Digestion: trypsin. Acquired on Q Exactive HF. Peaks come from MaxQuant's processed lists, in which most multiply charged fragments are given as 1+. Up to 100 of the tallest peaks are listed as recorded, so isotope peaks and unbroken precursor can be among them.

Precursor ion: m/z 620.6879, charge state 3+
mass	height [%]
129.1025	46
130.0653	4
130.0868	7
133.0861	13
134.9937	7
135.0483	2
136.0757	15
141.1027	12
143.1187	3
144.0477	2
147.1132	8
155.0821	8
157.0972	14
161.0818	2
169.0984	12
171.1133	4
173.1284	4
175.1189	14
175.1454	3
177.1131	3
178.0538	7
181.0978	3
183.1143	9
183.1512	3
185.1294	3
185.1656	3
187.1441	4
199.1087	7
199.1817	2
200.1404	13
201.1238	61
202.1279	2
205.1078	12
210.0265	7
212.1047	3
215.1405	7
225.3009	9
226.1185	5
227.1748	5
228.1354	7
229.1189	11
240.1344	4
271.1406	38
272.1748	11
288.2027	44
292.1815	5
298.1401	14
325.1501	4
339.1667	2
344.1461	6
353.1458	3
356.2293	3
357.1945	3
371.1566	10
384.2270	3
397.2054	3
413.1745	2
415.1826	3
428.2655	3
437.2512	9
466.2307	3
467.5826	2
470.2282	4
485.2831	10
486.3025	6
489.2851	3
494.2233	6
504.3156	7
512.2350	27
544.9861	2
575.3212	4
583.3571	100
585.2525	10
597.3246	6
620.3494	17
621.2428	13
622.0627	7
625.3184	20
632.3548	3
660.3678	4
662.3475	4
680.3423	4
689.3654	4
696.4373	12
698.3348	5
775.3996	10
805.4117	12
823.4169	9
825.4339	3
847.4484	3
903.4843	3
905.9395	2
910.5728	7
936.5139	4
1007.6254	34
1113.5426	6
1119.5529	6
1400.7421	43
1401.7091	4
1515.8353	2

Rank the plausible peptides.
1. DLPAEVDIPTLLPPNKK: 99%

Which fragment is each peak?
129.10 -> y1-H2O, 130.09 -> y1-NH3, 147.11 -> y1, 201.12 -> a2, 202.13 -> a2 iso1, 229.12 -> b2, 292.18 -> y5 2+, 298.14 -> int. PAE, 344.15 -> int. EVD, 397.21 -> b4, 415.18 -> int. AEVD, 437.25 -> int. PPNK, 486.30 -> y4, 504.32 -> y9 2+, 512.24 -> int. PAEVD, 583.36 -> y5, 597.32 -> a6, 625.32 -> b6, 696.44 -> y6, 910.57 -> y8, 1007.63 -> y9

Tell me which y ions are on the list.
y1, y4, y5, y6, y8 and y9.